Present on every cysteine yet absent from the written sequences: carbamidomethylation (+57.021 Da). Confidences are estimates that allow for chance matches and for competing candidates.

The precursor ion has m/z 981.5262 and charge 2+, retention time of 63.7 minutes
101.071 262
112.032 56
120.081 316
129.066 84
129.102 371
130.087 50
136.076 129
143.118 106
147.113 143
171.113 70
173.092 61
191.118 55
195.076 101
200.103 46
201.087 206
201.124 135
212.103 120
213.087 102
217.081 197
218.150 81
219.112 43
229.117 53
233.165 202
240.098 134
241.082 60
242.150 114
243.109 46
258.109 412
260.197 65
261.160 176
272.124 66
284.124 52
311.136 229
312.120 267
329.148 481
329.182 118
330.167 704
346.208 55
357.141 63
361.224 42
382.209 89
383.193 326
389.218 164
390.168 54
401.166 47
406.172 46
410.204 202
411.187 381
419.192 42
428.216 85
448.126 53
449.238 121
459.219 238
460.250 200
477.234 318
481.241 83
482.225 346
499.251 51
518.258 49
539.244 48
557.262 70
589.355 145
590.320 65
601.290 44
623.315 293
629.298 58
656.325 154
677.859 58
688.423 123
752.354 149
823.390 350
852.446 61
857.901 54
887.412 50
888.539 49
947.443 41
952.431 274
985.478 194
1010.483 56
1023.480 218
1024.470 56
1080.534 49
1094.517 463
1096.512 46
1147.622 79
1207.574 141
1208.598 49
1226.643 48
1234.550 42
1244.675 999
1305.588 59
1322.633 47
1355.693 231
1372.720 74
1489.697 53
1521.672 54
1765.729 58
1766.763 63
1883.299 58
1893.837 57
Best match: TDIFIQPSGDTVVTLDIK [near certain, 99%]
Theoretical neutral mass: 1961.0357 Da
Precursor error: +1.1 ppm
Backbone bonds with an ion: 11 of 17
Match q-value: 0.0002
Observed mass: 1961.038 Da
Annotated peaks:
101.071 immonium Q
120.081 immonium F
129.102 y1-H2O
130.087 y1-NH3
147.113 y1
217.081 b2
260.197 y2
330.167 b3
357.141 internal PSGD
389.218 internal FIQ
449.238 a4
459.219 b4-H2O
477.234 b4
589.355 y5
590.320 b5
677.859 y13-H2O^2+
688.423 y6
888.539 y8
1147.622 y11
1244.675 y12
1355.693 b13-H2O
Apparently also in the isolation window: QEAVAFAESIKEDAQDIAAEAEYNQAK, 3+, precursor 980.47. Ions: y2 218.150, b2 258.109, b3 329.148, y3 346.208, b4 428.216, y4 460.250, b5 499.251, y5 623.315, y6 752.354, y7 823.390, y8 952.431, y9 1023.480, y10 1094.517

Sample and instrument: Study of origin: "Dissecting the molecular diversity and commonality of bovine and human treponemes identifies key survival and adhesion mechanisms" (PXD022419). Experimental condition: organism: Treponema pedis; material: cell pellet. Digested with trypsin. Note that the instrument was Q Exactive.